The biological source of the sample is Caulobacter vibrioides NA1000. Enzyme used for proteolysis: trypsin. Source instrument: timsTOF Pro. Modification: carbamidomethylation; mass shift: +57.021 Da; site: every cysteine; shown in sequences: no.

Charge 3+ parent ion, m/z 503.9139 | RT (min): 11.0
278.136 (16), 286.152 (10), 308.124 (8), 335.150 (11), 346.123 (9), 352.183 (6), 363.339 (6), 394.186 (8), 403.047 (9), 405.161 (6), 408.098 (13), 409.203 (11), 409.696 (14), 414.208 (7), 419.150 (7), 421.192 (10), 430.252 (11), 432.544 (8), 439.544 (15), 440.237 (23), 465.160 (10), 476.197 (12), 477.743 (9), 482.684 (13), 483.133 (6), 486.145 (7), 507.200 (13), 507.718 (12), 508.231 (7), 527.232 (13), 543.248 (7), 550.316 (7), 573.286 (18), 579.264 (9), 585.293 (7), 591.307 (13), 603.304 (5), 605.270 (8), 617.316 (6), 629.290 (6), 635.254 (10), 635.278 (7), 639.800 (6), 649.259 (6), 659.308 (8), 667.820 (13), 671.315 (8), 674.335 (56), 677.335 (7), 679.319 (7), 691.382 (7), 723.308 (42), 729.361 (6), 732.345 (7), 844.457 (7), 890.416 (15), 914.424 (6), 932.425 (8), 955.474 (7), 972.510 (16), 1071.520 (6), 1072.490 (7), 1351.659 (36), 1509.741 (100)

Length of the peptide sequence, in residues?
Its length is 15 residues.

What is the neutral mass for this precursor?
1508.720 Da; that is (m/z − 1.00728) times 3.

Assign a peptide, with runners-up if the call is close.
{"SAGNHAQGLAYHGAR": 0.99}

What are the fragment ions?
440.24 -> y4; 603.30 -> y5; 674.34 -> y6; 844.46 -> y8; 972.51 -> y9; 1351.66 -> y13; 723.31 -> b8; 286.15 -> y3-17; 414.21 -> y8-17^2; 955.47 -> y9-17; 667.82 -> y13-17^2; 649.26 -> b7-17; 409.70 -> b9-18^2; 890.42 -> b10-17; 527.23 -> b11-17^2; 659.31 -> b14-18^2; 1509.74 -> precursor; 394.19 -> HAQG internal

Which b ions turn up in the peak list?
b8.